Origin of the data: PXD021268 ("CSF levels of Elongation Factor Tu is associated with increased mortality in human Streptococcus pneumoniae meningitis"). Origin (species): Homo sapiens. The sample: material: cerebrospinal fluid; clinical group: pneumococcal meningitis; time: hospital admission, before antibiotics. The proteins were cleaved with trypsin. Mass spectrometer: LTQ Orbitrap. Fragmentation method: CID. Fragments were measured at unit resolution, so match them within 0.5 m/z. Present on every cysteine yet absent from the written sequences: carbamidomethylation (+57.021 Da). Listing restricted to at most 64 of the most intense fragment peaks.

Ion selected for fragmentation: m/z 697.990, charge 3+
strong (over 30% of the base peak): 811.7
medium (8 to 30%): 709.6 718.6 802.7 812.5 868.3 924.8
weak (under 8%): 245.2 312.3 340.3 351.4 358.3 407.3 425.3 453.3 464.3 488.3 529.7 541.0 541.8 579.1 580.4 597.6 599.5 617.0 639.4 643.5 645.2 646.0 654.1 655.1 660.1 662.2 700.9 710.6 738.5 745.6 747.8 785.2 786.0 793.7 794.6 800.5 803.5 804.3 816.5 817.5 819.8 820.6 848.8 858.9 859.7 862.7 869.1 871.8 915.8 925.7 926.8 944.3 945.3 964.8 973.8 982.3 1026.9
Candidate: unassigned